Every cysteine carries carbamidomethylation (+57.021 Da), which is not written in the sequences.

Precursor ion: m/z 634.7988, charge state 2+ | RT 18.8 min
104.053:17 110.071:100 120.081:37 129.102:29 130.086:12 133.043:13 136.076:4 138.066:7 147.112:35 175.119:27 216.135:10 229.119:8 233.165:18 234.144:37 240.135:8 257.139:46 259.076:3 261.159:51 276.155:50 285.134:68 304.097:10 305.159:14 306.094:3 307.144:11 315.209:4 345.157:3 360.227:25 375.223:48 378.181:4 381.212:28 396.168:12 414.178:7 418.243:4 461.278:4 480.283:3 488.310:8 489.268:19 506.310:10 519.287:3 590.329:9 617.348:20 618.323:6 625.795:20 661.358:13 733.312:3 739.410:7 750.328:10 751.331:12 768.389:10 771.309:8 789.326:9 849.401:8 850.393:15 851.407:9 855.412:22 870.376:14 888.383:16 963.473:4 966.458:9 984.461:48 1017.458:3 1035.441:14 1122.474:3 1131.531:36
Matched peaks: 147.112 = y1+ | 234.144 = y2+ | 381.212 = y3+ | 480.283 = y4+ | 768.389 = y8+ | 855.412 = y9+ | 984.461 = y10+ | 1131.531 = y11+ | 285.134 = b2+ | 414.178 = b3+ | 888.383 = b9+ | 1035.441 = b10+ | 1122.474 = b11+ | 129.102 = y1-H2O+ | 130.086 = y1-NH3+ | 216.135 = y2-H2O+ | 966.458 = y10-H2O+ | 396.168 = b3-H2O+ | 771.309 = b8-H2O+ | 870.376 = b9-H2O+ | 257.139 = a2+ | 625.795 = parent-H2O++ | 110.071 = imm. H | 120.081 = imm. F
Likeliest peptide: HFESGSGSVFSK (confidence 0.99)
Calculated monoisotopic mass: 1267.5833 Da
Precursor mass error: -0.2 ppm
Intensity explained: 55%
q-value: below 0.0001
From protein: F-actin-capping protein subunit alpha (NEZAVI_LOCUS1744, A0A9P0H246)
Neutral mass: 1267.583 Da
Order taken from the database: G5-S8

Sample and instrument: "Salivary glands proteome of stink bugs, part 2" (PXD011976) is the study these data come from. In terms of species, the sample is from Nezara viridula. Experimental condition: material: salivary glands; sex and stage: mature female; extract: soluble protein extract, trypsin digest. The sample was digested using trypsin. Recorded on Q Exactive Plus.